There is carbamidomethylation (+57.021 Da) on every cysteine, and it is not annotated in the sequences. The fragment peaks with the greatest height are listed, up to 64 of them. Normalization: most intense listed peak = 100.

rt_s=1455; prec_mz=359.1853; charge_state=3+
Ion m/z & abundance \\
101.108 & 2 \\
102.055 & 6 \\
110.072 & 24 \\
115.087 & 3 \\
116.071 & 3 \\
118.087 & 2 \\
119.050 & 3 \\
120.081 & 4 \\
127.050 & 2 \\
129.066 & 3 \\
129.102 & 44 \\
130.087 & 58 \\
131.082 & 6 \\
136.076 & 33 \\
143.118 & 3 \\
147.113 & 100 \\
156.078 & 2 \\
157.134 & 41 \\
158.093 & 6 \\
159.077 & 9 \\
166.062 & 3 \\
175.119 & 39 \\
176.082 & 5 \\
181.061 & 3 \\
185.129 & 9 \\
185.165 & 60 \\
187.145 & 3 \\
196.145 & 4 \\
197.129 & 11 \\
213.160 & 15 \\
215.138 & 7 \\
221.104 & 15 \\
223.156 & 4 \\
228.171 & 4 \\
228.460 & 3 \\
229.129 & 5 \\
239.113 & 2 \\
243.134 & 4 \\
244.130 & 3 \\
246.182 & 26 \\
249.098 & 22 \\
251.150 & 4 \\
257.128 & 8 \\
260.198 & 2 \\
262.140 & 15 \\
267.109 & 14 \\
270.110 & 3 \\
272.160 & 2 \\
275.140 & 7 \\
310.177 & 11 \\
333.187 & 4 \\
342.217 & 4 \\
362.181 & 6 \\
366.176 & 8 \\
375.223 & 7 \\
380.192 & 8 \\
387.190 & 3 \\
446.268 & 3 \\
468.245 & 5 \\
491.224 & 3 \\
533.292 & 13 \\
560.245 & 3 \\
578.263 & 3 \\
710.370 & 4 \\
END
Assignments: y1 147.113 | y2 310.177 | y4 468.245 | y6 710.370 | b3 366.176 | y1-H2O 129.102 | y1-NH3 130.087 | internal EHL-H2O 362.181 | internal EHL 380.192 | immonium K 101.108 | immonium E 102.055 | immonium H 110.072 | immonium Y 136.076
Suggested sequence: VEHLESAYK
Estimated confidence: good
Close rivals: -
Modifications: none | Chemical formula: C48H74N12O16 | Calculated mass: 1074.5346 Da | Precursor mass error: -0.5 ppm | Intensity explained: 42% | Bonds covered: 4 of 8 | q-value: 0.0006 | Precursor neutral mass: 1074.534 Da

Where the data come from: Taxonomy: Drosophila melanogaster. Sample details: extract: affinity pull-down. Peptides were generated by digestion with trypsin. Spectra from Q Exactive, fragmentation method HCD.